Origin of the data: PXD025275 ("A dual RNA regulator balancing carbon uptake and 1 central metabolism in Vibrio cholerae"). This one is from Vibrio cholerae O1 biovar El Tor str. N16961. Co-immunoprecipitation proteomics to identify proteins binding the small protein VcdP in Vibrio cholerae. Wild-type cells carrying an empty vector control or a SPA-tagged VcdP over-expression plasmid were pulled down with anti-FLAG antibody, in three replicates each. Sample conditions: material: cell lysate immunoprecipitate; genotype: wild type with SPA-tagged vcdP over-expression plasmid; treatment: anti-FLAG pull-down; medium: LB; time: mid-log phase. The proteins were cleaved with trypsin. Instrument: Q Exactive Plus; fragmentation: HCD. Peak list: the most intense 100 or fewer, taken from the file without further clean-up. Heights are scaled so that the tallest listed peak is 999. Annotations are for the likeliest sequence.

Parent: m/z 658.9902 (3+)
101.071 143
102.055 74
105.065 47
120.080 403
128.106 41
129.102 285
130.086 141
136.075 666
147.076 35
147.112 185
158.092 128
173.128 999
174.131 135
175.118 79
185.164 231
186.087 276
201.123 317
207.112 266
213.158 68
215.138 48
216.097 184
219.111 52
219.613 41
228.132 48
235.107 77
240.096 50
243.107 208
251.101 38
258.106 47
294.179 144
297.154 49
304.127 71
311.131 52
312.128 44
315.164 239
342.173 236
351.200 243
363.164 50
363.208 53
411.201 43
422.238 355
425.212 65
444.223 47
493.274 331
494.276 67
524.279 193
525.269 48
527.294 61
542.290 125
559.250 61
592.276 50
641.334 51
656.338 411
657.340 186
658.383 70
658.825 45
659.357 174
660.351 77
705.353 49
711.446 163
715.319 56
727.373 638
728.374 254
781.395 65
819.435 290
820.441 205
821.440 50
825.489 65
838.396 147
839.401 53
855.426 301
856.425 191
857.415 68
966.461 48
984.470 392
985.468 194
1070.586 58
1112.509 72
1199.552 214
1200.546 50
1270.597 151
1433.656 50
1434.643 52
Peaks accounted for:
101.071: Q immonium
102.055: E immonium
120.080: F immonium
129.102: y1-H2O
130.086: y1-NH3
136.075: Y immonium
147.112: y1
158.092: int NA-CO
173.128: a2
174.131: a2 isotope
186.087: int NA
201.123: b2
207.112: int YA-CO
216.097: int SQ
228.132: int IN
235.107: int YA
240.096: int QE-H2O
243.107: int NAG
258.106: int QE
294.179: y2
297.154: b3-H2O
315.164: b3
342.173: int NAGV
351.200: y3
363.164: int QAY
422.238: y4
425.212: b5-H2O
493.274: y5
494.276: y5 isotope
524.279: b6-H2O
525.269: b6-NH3
542.290: b6
656.338: y6
657.340: y6 isotope
705.353: b7
727.373: y7
728.374: y7 isotope
838.396: y8-NH3
839.401: y8-NH3 isotope
855.426: y8
856.425: y8 isotope
966.461: y9-H2O
984.470: y9
985.468: y9 isotope
1199.552: y11
1200.546: y11 isotope
1270.597: y12
1433.656: y13
Leading candidate: SINAGVYASQEQAYAAGFK
Estimated probability: 0.99
Modifications: none; Calculated mass: 1973.9483 Da; Error: +0.2 ppm; Share of listed intensity explained: 79%; Bond coverage: 14 of 18; From protein: Acyl-CoA synthetase (VC_A0139, Q9KN27); Position in protein: 29-47; Taxon: Vibrio cholerae; Neutral mass: 1973.949 Da; Order not shown by the fragments: S1-I2, A4-V6, S9-Q10